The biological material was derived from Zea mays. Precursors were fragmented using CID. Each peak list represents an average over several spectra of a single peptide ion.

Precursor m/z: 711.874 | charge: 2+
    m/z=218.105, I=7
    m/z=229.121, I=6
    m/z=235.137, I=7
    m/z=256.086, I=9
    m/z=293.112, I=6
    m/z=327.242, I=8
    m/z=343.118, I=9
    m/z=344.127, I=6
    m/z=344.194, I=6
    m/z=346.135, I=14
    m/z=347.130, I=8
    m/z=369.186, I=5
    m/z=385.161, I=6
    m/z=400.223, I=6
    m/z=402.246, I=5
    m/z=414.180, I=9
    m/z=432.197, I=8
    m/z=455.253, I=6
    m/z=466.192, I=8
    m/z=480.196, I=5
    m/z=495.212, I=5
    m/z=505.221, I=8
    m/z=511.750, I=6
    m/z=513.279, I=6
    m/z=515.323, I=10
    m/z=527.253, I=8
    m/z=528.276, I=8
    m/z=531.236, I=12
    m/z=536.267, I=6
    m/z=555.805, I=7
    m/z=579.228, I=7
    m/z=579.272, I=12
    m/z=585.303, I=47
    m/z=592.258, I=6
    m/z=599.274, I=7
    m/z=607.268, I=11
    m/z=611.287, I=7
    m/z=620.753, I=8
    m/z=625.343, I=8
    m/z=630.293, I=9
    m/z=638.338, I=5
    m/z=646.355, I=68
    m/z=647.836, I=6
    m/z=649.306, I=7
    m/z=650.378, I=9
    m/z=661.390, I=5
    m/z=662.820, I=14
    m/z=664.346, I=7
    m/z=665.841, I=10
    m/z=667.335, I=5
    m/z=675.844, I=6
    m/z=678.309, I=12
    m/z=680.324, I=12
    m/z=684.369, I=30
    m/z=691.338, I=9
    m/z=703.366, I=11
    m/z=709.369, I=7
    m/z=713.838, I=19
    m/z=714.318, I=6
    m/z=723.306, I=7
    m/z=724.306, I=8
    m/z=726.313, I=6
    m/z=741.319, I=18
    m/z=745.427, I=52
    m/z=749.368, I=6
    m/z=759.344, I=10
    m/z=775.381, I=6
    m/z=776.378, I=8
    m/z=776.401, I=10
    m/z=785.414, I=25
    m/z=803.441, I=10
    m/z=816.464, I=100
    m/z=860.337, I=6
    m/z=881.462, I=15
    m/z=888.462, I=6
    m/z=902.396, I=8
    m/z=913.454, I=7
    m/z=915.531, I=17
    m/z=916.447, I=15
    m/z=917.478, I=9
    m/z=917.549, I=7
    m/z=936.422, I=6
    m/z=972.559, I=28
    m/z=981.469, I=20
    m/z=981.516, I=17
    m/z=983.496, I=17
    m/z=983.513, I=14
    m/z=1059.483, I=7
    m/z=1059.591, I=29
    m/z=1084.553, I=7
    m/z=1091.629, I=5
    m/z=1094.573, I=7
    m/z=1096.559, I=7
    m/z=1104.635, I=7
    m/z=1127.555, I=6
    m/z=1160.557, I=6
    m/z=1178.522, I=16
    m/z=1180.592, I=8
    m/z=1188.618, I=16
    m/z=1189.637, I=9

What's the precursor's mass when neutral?
In daltons, 1421.733, from (m/z − 1.00728) × 2.

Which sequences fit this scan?
FSESGVAVMLNLR - 99%

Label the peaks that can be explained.
y3 402.246 | y4 515.323 | y5 646.355 | y6 745.427 | y7 816.464 | y8 915.531 | y9 972.559 | y10 1059.591 | y11 1188.618 | y12^2+ 638.338 | b6 607.268 | b7 678.309 | y7-17^2+ 400.223 | b3-18 346.135 | b8-18 759.344 | a6 579.272 | parent-17^2+ 703.366 | internal VML 344.194 | y11 iso1 1189.637

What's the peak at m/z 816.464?
The signal at m/z 816.464 is annotated y7: the last 7 residues (AVMLNLR), charge 1+.

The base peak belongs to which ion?
That's y7 at m/z 816.464, in other words the last 7 residues (AVMLNLR), charge 1+.

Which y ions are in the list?
y3, y4, y5, y6, y7, y8, y9, y10, y11 and y12.

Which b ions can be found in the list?
b6 and b7.